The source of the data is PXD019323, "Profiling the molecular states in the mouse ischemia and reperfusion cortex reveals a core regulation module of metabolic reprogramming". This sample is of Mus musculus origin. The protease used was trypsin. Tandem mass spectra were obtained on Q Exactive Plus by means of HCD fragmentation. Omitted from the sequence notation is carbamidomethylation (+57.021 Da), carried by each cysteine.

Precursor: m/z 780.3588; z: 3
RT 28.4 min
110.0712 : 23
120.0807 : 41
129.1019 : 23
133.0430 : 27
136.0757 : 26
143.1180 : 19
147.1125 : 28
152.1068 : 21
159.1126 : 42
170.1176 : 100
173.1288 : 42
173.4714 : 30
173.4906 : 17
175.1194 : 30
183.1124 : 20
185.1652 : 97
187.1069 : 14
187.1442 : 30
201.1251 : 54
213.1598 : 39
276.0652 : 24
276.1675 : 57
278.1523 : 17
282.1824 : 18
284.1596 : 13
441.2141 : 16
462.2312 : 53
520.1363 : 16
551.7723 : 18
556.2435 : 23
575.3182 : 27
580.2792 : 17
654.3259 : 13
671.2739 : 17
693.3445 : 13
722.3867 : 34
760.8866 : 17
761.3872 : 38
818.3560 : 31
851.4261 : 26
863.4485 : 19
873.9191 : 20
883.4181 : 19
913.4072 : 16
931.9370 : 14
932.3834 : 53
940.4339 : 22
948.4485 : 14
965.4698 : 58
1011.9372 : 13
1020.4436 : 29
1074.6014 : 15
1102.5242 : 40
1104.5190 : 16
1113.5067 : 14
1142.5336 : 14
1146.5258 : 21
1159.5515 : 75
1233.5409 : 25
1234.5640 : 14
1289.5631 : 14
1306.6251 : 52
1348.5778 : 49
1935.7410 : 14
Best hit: ISVCDEDK(hib)FGHNEFIGETR - 0.90
Chemical formula: C100H151N27O36S
Calculated mass: 2338.0536 Da
Bonds covered: 15 of 18
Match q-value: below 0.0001
Source protein: Rabphilin-3A (Rph3a, P47708)
Organism: Mus musculus
Observed mass: 2338.055 Da
Labelled peaks: imm(H) at 110.0712; imm(F) at 120.0807; imm(C(cam)) at 133.0430; int(SV-CO) at 159.1126; a2+ at 173.1288; y1+ at 175.1194; b2-H2O+ at 183.1124; int(SV) at 187.1069; b2+ at 201.1251; int(CD) at 276.0652; y2+ at 276.1675; b3-H2O+ at 282.1824; y4+ at 462.2312; int(CDED) at 520.1363; y9++ at 551.7723; y5+ at 575.3182; y10++ at 580.2792; y6+ at 722.3867; y12++ at 760.8866; y7+ at 851.4261; y14-H2O++ at 873.9191; y15++ at 940.4339; y8-NH3+ at 948.4485; y8+ at 965.4698; y16-NH3++ at 1011.9372; y16++ at 1020.4436; y9+ at 1102.5242; y18++ at 1113.5067; y10-NH3+ at 1142.5336; y10+ at 1159.5515; y11+ at 1306.6251